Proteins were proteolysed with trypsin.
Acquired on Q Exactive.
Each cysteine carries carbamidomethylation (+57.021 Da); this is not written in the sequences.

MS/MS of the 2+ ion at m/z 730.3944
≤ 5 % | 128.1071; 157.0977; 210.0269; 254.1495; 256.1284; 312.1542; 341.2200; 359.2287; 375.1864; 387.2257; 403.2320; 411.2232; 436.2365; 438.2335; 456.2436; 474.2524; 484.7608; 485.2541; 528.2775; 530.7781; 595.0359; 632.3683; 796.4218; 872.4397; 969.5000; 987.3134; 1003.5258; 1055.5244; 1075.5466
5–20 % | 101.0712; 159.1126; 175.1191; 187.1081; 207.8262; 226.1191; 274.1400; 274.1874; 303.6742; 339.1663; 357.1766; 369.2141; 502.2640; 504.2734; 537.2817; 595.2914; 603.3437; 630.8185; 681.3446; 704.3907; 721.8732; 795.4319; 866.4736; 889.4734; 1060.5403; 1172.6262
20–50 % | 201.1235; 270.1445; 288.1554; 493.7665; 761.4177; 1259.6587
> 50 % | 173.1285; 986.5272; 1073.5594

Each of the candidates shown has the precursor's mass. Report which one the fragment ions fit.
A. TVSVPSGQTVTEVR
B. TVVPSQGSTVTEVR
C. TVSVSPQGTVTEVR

It's C: TVSVSPQGTVTEVR. Per candidate, the matched b and y ions number 14 for A, 8 for B and 18 for C.

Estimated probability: 99%
Matched peaks: 101.0712 = imm. Q; 159.1126 = internal-VS-28; 173.1285 = a2; 175.1191 = y1; 187.1081 = internal-VS; 201.1235 = b2; 226.1191 = internal-PQ; 256.1284 = internal-SVS-18; 270.1445 = b3-18; 274.1400 = internal-SVS; 274.1874 = y2; 288.1554 = b3; 359.2287 = a4; 369.2141 = b4-18; 387.2257 = b4; 403.2320 = y3; 436.2365 = y8-18^2; 456.2436 = b5-18; 474.2524 = b5; 484.7608 = y9-18^2; 485.2541 = y9-17^2; 493.7665 = y9^2; 504.2734 = y4; 528.2775 = y10-18^2; 537.2817 = y10^2; 603.3437 = y5; 704.3907 = y6; 721.8732 = prec-17^2; 761.4177 = y7; 872.4397 = y8-17; 889.4734 = y8; 969.5000 = y9-17; 986.5272 = y9; 1073.5594 = y10; 1172.6262 = y11; 1259.6587 = y12